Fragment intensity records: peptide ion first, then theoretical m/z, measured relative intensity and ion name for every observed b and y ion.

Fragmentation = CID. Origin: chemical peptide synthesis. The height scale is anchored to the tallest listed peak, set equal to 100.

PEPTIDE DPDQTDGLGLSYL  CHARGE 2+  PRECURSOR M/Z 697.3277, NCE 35
295.165 16 y2
328.114 3 b3
382.197 30 y3
456.173 9 b4
495.281 11 y4
552.303 38 y5
557.220 15 b5
665.387 30 y6
672.247 18 b6
722.408 18 y7
729.269 4 b7
837.435 17 y8
842.353 57 b8
899.374 13 b9
938.483 10 y9
1012.458 100 b10
1066.542 2 y10
1099.490 45 b11
1262.554 16 b12

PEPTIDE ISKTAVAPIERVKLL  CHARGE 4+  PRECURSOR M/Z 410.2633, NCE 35
215.637 2 b4^2
290.864 2 y7^3
300.689 4 b6^2
323.215 19 y8^3
336.208 5 b7^2
346.894 9 y9^3
379.917 2 y10^3
435.792 3 y7^2
479.977 9 y13^3
484.319 52 y8^2
501.303 3 b5
502.984 19 b14^3
508.987 100 y14^3
519.837 20 y9^2
569.371 6 y10^2
600.372 4 b6
604.890 3 y11^2
655.414 11 y12^2
671.409 2 b7

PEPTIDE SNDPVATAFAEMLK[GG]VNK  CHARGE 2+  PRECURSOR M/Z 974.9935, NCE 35
317.109 6 b3
360.224 15 y3
414.162 5 b4
513.230 11 b5
523.787 7 y8^2
584.267 30 b6
597.321 9 y9^2
602.362 41 y4
632.840 12 y10^2
683.363 17 y11^2
685.315 24 b7
715.446 35 y5
718.882 6 y12^2
756.352 41 b8
768.416 16 y13^2
795.385 13 b14^2
816.943 100 y14^2
844.919 24 b15^2
846.487 51 y6
874.456 44 y15^2
901.941 25 b16^2
903.421 29 b9
931.477 74 y16^2
975.529 3 y7
1046.566 57 y8
1103.500 17 b11
1193.635 82 y9
1234.541 12 b12
1264.672 58 y10
1347.625 20 b13
1365.719 58 y11
1436.757 30 y12
1535.825 3 y13
1589.763 21 b14
1632.878 4 y14
1688.831 17 b15
1747.905 2 y15

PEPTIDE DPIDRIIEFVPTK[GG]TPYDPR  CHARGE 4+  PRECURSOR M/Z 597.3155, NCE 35
175.119 2 y1
213.087 1 b2
272.172 100 y2
299.153 2 b5^2
324.161 4 y5^2
326.171 2 b3
355.695 2 b6^2
374.685 2 y6^2
387.199 2 y3
396.872 11 y9^3
412.237 5 b7^2
429.895 2 y10^3
441.198 4 b4
476.759 8 b8^2
478.917 3 y11^3
495.754 2 y7^2
521.932 6 y12^3
546.278 3 y8^2
550.262 69 y4
559.626 7 y13^3
580.649 7 b14^3
613.000 1 b15^3
644.338 5 y10^2
647.315 18 y5
648.353 7 b11^2
649.355 4 y15^3
667.354 2 b16^3
687.697 8 y16^3
698.877 3 b12^2
705.697 9 b17^3
710.383 6 b6
717.872 5 y11^2
725.392 7 y17^3
748.362 6 y6
757.743 3 y18^3
782.394 8 y12^2
819.946 6 b13^2
823.467 7 b7
838.936 6 y13^2
870.470 5 b14^2
895.478 3 y14^2
918.996 10 b15^2
952.510 8 b8
1099.578 11 b9
1198.647 9 b10

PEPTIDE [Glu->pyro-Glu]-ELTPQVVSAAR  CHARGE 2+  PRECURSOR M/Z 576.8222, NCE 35
175.119 1 y1
246.156 5 y2
317.193 8 y3
326.171 3 b3
404.225 100 y4
414.240 91 y8^2
423.224 1 b4
464.764 30 y9^2
503.294 57 y5
521.306 1 y10^2
551.282 10 b5
602.362 9 y6
650.351 57 b6
749.419 92 b7
827.473 6 y8
836.451 7 b8
907.488 2 b9
978.525 5 b10

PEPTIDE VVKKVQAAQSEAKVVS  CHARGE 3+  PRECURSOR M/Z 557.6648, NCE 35
199.144 9 b2
205.118 5 y2
327.239 4 b3
341.734 2 b6^2
377.253 2 b7^2
412.771 7 b8^2
424.230 4 y8^2
432.282 5 y4
455.334 4 b4
459.748 4 y9^2
476.801 16 b9^2
495.267 2 y10^2
503.319 16 y5
520.317 9 b10^2
584.838 18 b11^2
608.830 2 y12^2
620.356 19 b12^2
632.361 9 y6
672.878 9 y13^2
682.461 5 b6
684.404 81 b13^2
719.393 37 y7
733.938 70 b14^2
736.925 74 y14^2
753.498 5 b7
783.472 100 b15^2
786.459 7 y15^2
824.535 7 b8
847.452 9 y8
918.489 2 y9
952.594 2 b9

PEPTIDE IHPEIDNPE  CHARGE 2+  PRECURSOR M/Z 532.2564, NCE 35
245.113 64 y2
251.150 8 b2
359.156 6 y3
410.203 5 b7^2
458.730 15 b8^2
474.183 13 y4
475.714 6 y8^2
477.246 6 b4
587.267 1 y5
590.330 7 b5
705.357 11 b6
716.310 1 y6
813.362 11 y7
819.400 100 b7

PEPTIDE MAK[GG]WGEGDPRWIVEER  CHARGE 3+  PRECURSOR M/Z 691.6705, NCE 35
304.162 3 y2
445.223 4 b3
542.799 100 y8^2
628.823 2 y10^2
631.302 2 b4
721.855 4 y12^2
814.894 9 y13^2
817.366 1 b6
885.425 2 b14^2
935.963 3 y14^2
971.482 2 y15^2
989.415 20 b8

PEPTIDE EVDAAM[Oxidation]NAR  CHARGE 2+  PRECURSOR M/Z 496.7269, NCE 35
175.119 21 y1
229.118 9 b2
246.156 18 y2
325.158 6 y6^2
344.145 6 b3
360.199 42 y3
382.671 55 y7^2
415.182 12 b4
432.206 3 y8^2
486.219 9 b5
507.234 85 y4
578.271 100 y5
633.255 3 b6
649.309 21 y6
747.298 27 b7
764.336 30 y7
818.335 3 b8

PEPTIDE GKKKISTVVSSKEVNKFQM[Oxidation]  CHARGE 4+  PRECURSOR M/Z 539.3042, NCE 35
166.053 5 y1
186.124 4 b2
278.202 3 b5^2
281.520 2 b8^3
294.112 3 y2
314.219 2 b3
321.719 4 b6^2
342.163 1 y5^2
372.242 6 b7^2
391.697 4 y6^2
405.201 4 y10^3
415.263 5 b12^3
421.777 40 b8^2
438.224 5 y11^3
441.180 6 y3
442.314 7 b4
456.218 4 y7^2
458.277 6 b13^3
471.311 25 b9^2
491.300 10 b14^3
504.929 4 y13^3
514.827 22 b10^2
520.266 12 y8^2
529.314 6 b15^3
555.398 8 b5
558.343 9 b11^2
563.782 8 y9^2
569.275 5 y4
571.634 2 y15^3
572.012 5 b16^3
607.298 34 y10^2
614.333 8 y16^3
621.035 6 b17^3
622.390 12 b12^2
642.430 12 b6
656.832 64 y11^2
657.031 100 y17^3
663.721 11 b18^3
683.318 13 y5
686.912 7 b13^2
706.366 21 y12^2
736.446 3 b14^2
743.477 5 b7
756.890 8 y13^2
782.387 8 y6
793.467 3 b15^2
800.406 10 y14^2
842.546 5 b8
857.515 7 b16^2
911.429 5 y7
920.995 8 y16^2
931.049 2 b17^2
941.614 1 b9

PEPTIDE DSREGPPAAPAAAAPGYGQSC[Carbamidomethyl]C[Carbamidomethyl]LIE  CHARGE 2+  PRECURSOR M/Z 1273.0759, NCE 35
488.210 3 b4
545.231 4 b5
642.284 1 b6
739.337 2 b7
781.322 1 y6
810.374 15 b8
881.411 54 b9
882.919 19 b19^2
909.380 2 y7
966.402 7 y8
978.464 2 b10
1006.450 4 b21^2
1049.501 13 b11
1086.465 7 b22^2
1120.538 19 b12
1129.465 4 y9
1143.007 31 b23^2
1172.047 2 y23^2
1186.487 5 y10
1191.575 51 b13
1199.549 100 b24^2
1215.562 10 y24^2
1262.612 61 b14
1283.539 61 y11
1354.577 33 y12
1359.665 3 b15
1416.687 3 b16
1425.614 9 y13
1496.651 7 y14
1579.750 14 b17
1636.771 2 b18
1664.741 41 y16
1735.778 10 y17
1764.830 6 b19
1851.862 3 b20

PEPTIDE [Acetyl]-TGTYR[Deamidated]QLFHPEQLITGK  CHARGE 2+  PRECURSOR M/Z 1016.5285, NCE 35
305.182 5 y3
418.266 5 y4
465.198 12 b4
531.350 4 y5
641.861 2 y11^2
659.409 4 y6
687.328 2 b11^2
705.891 21 y12^2
750.342 4 b6
784.433 5 y13^2
788.451 5 y7
807.899 2 b13^2
863.426 21 b7
864.441 7 b14^2
865.965 7 y14^2
885.504 100 y8
914.965 5 b15^2
916.489 5 y15^2
943.476 6 b16^2
944.999 15 y16^2
1022.563 17 y9
1147.553 39 b9
1169.631 44 y10
1282.715 22 y11
1373.648 3 b11
1410.774 36 y12
1501.707 7 b12
1567.859 2 y13
1614.791 6 b13
1727.875 14 b14
1828.923 3 b15

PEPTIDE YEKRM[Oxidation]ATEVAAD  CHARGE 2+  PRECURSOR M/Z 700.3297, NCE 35
276.119 2 y3
293.113 4 b2
375.187 3 y4
448.718 2 b7^2
504.230 5 y5
513.240 8 b8^2
554.277 40 y10^2
562.774 42 b9^2
577.309 4 b4
598.292 81 b10^2
605.278 4 y6
618.798 2 y11^2
633.811 100 b11^2
676.315 2 y7
724.345 3 b5
795.382 3 b6
896.429 2 b7
979.451 2 y9
1025.472 11 b8
1124.541 5 b9
1195.578 1 b10

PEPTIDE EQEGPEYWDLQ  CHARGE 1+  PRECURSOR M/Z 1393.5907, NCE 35
561.267 6 y4
670.268 3 b6
724.330 7 y5
833.331 17 b7
950.425 18 y7
1007.447 40 y8
1019.411 30 b8
1134.438 27 b9
1136.490 29 y9
1247.521 100 b10
1264.548 3 y10